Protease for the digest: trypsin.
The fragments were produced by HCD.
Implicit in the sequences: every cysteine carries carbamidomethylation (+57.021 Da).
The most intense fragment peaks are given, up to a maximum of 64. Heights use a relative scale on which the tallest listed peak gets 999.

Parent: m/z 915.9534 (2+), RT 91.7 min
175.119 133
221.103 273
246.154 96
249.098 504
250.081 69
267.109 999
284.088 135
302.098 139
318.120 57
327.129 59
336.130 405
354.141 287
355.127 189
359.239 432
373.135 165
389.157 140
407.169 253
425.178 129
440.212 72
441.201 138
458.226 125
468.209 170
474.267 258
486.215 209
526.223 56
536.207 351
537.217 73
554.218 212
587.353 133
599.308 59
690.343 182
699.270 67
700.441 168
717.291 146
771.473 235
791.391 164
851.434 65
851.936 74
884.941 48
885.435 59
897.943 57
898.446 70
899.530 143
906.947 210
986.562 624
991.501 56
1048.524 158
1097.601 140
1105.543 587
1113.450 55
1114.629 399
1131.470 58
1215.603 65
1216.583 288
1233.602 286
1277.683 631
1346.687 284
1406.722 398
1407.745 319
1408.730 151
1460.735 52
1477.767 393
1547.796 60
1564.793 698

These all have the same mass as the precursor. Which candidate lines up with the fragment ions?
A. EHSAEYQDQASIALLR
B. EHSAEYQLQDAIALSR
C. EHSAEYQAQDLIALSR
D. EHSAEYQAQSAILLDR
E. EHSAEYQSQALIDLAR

Option E.

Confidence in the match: 99%
Ion assignments: [(175.119, "y1+"), (246.154, "y2+"), (359.239, "y3+"), (474.267, "y4+"), (587.353, "y5+"), (700.441, "y6+"), (771.473, "y7+"), (899.530, "y8+"), (986.562, "y9+"), (1114.629, "y10+"), (1277.683, "y11+"), (1406.722, "y12+"), (1477.767, "y13+"), (1564.793, "y14+"), (851.434, "y15++"), (267.109, "b2+"), (354.141, "b3+"), (425.178, "b4+"), (554.218, "b5+"), (717.291, "b6+"), (1131.470, "b10+"), (1097.601, "y10-NH3+"), (1460.735, "y13-NH3+"), (249.098, "b2-H2O+"), (336.130, "b3-H2O+"), (407.169, "b4-H2O+"), (536.207, "b5-H2O+"), (699.270, "b6-H2O+"), (1113.450, "b10-H2O+"), (526.223, "a5+"), (906.947, "precursor-H2O++"), (851.936, "y15++ M+1")]